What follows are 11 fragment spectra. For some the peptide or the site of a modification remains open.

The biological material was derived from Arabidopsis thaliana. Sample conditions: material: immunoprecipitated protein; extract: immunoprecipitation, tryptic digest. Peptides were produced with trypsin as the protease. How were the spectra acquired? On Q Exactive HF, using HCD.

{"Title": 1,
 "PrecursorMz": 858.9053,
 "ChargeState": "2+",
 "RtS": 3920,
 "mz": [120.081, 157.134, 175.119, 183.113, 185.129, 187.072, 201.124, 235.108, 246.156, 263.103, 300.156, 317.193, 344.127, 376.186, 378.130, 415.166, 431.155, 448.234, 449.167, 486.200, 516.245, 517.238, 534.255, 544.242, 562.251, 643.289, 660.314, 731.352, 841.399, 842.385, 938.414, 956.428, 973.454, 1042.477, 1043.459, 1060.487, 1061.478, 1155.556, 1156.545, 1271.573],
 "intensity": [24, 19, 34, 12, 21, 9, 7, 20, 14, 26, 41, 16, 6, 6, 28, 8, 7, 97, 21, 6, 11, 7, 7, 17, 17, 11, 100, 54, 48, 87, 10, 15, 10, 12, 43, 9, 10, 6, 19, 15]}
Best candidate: IADFNLSNQ[Ammonia-loss]APDMAAR (tentative) / IADFNLSN[Ammonia-loss]QAPDMAAR (doubtful)
Too few site-determining ions to place the modification firmly.
Ion assignments (best match): 120.081 immonium F; 157.134 a2; 175.119 y1; 183.113 int(LS-H2O); 185.129 b2; 187.072 int(AD); 201.124 int(LS); 235.108 int(DF-CO); 246.156 y2; 263.103 int(DF); 300.156 b3; 317.193 y3; 344.127 int(PDM); 415.166 int(APDM); 448.234 y4; 486.200 int(PDMAA); 544.242 b5-NH3; 643.289 y6-NH3; 660.314 y6; 731.352 y7; 842.385 y8; 938.414 y9-H2O; 956.428 y9; 1043.459 y10; 1156.545 y11

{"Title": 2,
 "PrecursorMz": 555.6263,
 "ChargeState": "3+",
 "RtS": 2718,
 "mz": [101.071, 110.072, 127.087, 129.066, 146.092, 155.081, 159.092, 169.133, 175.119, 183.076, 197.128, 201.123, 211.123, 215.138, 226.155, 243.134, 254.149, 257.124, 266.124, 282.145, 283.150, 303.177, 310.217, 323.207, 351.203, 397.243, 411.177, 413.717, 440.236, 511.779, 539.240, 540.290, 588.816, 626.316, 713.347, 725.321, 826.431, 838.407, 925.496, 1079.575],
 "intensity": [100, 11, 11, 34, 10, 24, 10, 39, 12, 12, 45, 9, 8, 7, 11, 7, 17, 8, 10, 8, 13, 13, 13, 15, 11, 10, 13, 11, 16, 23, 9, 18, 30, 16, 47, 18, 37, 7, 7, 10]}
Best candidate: AVEAGVD[Methyl]GIVVSNHGAR (doubtful) / AVE[Methyl]AGVDGIVVSNHGAR (doubtful)
Too few site-determining ions to place the modification firmly.
Ion assignments (best match): 110.072 immonium H; 175.119 y1; 266.124 int(HGA); 282.145 b3-H2O; 303.177 y3; 440.236 y4; 713.347 b8; 826.431 b9; 925.496 b10

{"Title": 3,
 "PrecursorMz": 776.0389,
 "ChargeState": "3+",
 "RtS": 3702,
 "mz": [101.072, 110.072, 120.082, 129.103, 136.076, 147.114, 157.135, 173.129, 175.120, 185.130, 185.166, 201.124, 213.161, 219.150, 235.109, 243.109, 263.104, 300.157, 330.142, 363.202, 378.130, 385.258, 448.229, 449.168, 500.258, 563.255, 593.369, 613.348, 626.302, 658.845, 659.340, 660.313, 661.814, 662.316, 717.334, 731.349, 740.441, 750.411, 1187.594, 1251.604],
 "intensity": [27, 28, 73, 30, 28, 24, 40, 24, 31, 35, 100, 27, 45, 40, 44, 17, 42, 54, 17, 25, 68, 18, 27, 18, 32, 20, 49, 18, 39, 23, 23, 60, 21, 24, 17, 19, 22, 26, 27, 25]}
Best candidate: IADFDLSNQAPDM[Oxidation]AAHLHSTR (tentative)
Ion assignments: 101.072 immonium Q; 110.072 immonium H; 120.082 immonium F; 157.135 a2; 175.120 y1; 185.130 b2; 300.157 b3; 330.142 int(SNQ); 363.202 y3; 378.130 int(DFD); 449.168 int(ADFD); 500.258 y4; 613.348 y5; 626.302 y11²⁺; 661.814 y12²⁺; 662.316 y12²⁺ iso1; 717.334 y13-NH3²⁺; 750.411 y6; 1187.594 y11-CH4SO; 1251.604 y11

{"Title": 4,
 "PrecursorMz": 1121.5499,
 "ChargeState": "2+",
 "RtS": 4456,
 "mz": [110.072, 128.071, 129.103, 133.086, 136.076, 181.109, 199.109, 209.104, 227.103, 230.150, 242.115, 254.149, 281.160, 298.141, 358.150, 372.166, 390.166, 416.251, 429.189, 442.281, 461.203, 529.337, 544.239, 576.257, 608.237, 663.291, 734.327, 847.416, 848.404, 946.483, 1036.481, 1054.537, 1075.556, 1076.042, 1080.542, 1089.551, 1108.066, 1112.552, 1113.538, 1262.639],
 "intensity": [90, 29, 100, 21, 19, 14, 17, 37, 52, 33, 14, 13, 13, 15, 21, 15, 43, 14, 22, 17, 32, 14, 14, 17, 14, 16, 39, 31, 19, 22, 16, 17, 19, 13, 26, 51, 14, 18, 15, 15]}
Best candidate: none found

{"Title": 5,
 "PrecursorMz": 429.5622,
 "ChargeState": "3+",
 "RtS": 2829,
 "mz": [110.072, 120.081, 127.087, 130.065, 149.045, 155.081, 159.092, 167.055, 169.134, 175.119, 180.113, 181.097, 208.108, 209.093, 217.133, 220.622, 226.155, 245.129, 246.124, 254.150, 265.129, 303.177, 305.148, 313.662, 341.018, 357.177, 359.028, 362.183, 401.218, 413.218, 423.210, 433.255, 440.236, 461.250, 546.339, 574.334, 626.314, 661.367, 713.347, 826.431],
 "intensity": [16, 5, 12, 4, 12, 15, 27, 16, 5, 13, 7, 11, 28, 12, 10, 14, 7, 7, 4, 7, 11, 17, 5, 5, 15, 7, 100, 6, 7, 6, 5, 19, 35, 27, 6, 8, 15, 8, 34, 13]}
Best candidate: LHD[Dehydrated]LISWHQR (tentative) / LHD[Dehydrated]LIWSHQR (doubtful)
Two adjacent residues could be the other way round.
Ion assignments (best match): 110.072 immonium H; 159.092 immonium W; 175.119 y1; 220.622 y3²⁺; 303.177 y2; 305.148 y4-NH3²⁺; 313.662 y4²⁺; 357.177 y5²⁺; 423.210 y3-NH3; 433.255 a4; 440.236 y3; 461.250 b4; 546.339 a5; 574.334 b5; 626.314 y4; 661.367 b6; 713.347 y5; 826.431 y6

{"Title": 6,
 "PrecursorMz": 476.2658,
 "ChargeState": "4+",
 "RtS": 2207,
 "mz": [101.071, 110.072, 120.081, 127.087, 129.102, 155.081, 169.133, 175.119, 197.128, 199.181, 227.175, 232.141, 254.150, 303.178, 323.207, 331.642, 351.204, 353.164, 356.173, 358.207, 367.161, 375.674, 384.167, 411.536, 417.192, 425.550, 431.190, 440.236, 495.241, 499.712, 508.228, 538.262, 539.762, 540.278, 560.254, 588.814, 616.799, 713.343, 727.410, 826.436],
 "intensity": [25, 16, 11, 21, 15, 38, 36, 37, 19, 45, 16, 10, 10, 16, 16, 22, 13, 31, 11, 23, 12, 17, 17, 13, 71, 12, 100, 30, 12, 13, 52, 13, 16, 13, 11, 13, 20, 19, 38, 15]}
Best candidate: KGVK[Carbamidomethyl]GAQPGPVLSWHQR (doubtful) / K[Carbamidomethyl]GVKGAQPGPVLSWHQR (doubtful)
Too few site-determining ions to place the modification firmly.
Ion assignments (best match): 101.071 immonium Q; 110.072 immonium H; 175.119 y1; 303.178 y2; 440.236 y3; 588.814 y10²⁺; 713.343 y5; 826.436 y6

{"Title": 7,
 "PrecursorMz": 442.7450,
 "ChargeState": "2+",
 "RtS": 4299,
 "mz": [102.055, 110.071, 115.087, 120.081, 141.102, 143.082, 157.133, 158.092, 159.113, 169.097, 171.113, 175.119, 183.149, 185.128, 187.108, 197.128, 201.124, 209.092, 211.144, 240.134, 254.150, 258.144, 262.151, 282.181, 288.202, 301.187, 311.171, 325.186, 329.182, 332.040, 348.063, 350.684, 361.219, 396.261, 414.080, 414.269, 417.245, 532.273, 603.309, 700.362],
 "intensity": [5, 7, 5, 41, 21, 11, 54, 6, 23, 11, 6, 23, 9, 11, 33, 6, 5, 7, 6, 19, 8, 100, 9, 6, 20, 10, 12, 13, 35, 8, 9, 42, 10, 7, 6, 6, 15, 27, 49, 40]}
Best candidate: AIPADELR (confident)
Ion assignments: 102.055 immonium E; 157.133 a2; 158.092 y1-NH3; 175.119 y1; 185.128 b2; 282.181 b3; 288.202 y2; 350.684 y6²⁺; 417.245 y3; 532.273 y4; 603.309 y5; 700.362 y6

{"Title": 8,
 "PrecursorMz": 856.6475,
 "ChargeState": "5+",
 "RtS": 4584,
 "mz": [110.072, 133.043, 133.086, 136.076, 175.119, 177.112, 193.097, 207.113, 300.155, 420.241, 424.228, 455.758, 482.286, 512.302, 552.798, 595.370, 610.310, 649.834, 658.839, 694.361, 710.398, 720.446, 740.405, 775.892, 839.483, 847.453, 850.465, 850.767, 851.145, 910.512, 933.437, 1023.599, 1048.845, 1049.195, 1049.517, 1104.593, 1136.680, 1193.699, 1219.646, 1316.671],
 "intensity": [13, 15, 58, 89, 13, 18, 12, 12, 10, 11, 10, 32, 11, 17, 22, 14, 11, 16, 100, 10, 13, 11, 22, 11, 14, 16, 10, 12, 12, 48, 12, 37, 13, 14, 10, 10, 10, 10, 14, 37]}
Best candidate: LRQENVVALLGYC[Carbamidomethyl]VDGPLRVLAYEYAPN[Deamidated]GSLHDILHGR (fairly confident)
Ion assignments: 110.072 immonium H; 133.043 immonium C(cam); 136.076 immonium Y; 175.119 y1; 420.241 b7²⁺; 424.228 y7²⁺; 455.758 b8²⁺; 482.286 y4; 512.302 b9²⁺; 552.798 y10²⁺; 595.370 y5; 610.310 y11²⁺; 649.834 y12-H2O²⁺; 658.839 y12²⁺; 694.361 y13²⁺; 710.398 y6; 740.405 b6; 775.892 y14²⁺; 839.483 b7; 847.453 y7; 910.512 b8; 1023.599 b9; 1104.593 y10; 1136.680 b10; 1193.699 b11; 1316.671 y12

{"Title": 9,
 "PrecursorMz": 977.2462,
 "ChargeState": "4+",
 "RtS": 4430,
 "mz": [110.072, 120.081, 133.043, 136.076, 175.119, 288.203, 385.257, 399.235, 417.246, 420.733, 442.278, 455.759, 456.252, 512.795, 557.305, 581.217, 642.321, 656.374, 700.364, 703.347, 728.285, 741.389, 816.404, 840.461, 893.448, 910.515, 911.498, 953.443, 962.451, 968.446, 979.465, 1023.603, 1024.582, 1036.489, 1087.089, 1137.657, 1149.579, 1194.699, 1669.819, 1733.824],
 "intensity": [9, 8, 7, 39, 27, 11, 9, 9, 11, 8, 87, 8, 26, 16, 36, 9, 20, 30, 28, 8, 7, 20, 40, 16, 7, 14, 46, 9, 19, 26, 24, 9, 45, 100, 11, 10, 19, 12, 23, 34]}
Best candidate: QPDQEFLAQVSM[Oxidation]VSRLRQEN[Deamidated]VVALLGYC[Carbamidomethyl]VDGPLR isolated at M+1 (tentative) / QPDQEFLAQVSM[Oxidation]VSRLRQ[Deamidated]ENVVALLGYC[Carbamidomethyl]VDGPLR isolated at M+1 (doubtful) / QPDQ[Deamidated]EFLAQVSM[Oxidation]VSRLRQENVVALLGYC[Carbamidomethyl]VDGPLR isolated at M+1 (doubtful) / Q[Deamidated]PDQEFLAQVSM[Oxidation]VSRLRQENVVALLGYC[Carbamidomethyl]VDGPLR isolated at M+1 (doubtful)
Ion assignments (best match): 120.081 immonium F; 133.043 immonium C(cam); 136.076 immonium Y; 175.119 y1; 288.203 y2; 385.257 y3; 442.278 y4; 557.305 y5; 581.217 b5-NH3; 656.374 y6; 728.285 b6-NH3; 816.404 y7; 979.465 y8; 1036.489 y9; 1149.579 y10

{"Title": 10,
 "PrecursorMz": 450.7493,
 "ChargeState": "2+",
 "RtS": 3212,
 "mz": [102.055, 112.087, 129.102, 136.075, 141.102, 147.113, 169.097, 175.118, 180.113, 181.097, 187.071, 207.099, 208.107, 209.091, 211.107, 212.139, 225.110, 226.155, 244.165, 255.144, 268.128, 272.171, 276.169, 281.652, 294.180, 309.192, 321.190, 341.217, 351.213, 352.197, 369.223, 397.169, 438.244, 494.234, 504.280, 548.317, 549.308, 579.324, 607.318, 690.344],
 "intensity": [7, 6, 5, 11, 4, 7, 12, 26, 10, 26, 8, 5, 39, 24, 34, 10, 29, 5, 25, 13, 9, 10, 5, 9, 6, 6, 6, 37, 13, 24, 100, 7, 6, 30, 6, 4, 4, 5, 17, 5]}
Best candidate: no peptide assigned

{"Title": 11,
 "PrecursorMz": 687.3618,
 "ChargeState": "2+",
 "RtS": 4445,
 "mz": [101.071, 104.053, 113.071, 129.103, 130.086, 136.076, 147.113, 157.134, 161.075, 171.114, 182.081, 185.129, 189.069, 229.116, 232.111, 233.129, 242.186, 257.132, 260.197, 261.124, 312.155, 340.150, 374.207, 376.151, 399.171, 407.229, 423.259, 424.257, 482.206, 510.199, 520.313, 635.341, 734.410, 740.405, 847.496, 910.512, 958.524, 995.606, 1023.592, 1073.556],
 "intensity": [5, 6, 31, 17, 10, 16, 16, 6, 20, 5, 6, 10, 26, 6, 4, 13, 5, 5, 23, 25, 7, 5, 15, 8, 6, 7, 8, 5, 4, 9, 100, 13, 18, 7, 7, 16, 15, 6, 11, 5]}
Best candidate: GMLD[Dehydrated]QIVDPYLK (fairly confident)
Ion assignments: 101.071 immonium Q; 104.053 immonium M; 129.103 y1-H2O; 130.086 y1-NH3; 136.076 immonium Y; 147.113 y1; 161.075 a2; 189.069 b2; 233.129 int(PY-CO); 242.186 y2-H2O; 260.197 y2; 261.124 int(PY); 312.155 int(VDP); 374.207 int(PYL); 376.151 int(DPY); 399.171 b4; 423.259 y3; 510.199 b5-NH3; 520.313 y4; 635.341 y5; 734.410 y6; 847.496 y7; 958.524 y8-NH3